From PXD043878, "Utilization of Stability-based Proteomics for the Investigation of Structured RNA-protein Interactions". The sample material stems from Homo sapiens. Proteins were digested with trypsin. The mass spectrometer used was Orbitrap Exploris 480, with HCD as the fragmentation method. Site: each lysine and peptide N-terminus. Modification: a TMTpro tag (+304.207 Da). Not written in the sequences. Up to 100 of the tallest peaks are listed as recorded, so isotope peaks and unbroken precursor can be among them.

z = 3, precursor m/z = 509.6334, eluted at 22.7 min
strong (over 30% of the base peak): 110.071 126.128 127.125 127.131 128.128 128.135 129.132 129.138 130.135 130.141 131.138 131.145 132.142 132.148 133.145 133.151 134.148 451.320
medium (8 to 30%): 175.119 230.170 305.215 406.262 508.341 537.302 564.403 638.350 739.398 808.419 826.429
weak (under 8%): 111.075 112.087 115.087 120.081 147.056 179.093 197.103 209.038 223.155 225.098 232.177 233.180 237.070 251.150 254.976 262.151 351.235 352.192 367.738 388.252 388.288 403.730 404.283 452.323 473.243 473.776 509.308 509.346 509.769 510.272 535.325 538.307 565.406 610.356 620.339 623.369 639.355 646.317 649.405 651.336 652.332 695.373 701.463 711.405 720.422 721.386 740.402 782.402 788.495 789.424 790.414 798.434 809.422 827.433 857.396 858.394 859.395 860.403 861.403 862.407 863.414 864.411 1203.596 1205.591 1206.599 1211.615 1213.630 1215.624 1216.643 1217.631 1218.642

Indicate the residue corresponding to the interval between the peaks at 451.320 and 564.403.
Gap: 113.083 | Match: leucine or isoleucine (L/I) | Residue mass: 113.084

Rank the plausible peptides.
TMTTSHLK (99%)

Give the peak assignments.
- immonium H, 110.071
- tag reporter, 126.128
- tag reporter, 130.135
- tag reporter, 133.151
- tag reporter, 127.131
- tag reporter, 128.128
- tag reporter, 132.142
- tag reporter, 128.135
- tag reporter, 133.145
- tag reporter, 131.138
- tag reporter, 130.141
- tag reporter, 132.148
- tag reporter, 134.148
- tag reporter, 129.132
- tag reporter, 127.125
- tag reporter, 129.138
- tag reporter, 131.145
- y1, 451.320
- y2, 564.403
- b1, 406.262
- b5, 826.429
- b2, 537.302
- b3, 638.350
- b5-H2O, 808.419
- b4, 739.398
- whole tag, 305.215
- b4-H2O, 721.386
- a5, 798.434
- int(HL-CO), 223.155
- y3, 701.463
- int(SH), 225.098
- b3-H2O, 620.339
- y3(2+), 351.235
- y2+i, 565.406
- int(SH-CO), 197.103
- immonium H+i, 111.075
- int(HL), 251.150
- y1+i, 452.323
- b5+i, 827.433
- b6-H2O(2+), 473.243
- b5-H2O+i, 809.422
- y4, 788.495
- b4+i, 740.402
- a4, 711.405
- b3+i, 639.355
- a3, 610.356
- b2+i, 538.307

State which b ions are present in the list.
b1, b2, b3, b4 and b5.

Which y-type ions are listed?
y1, y2, y3 and y4.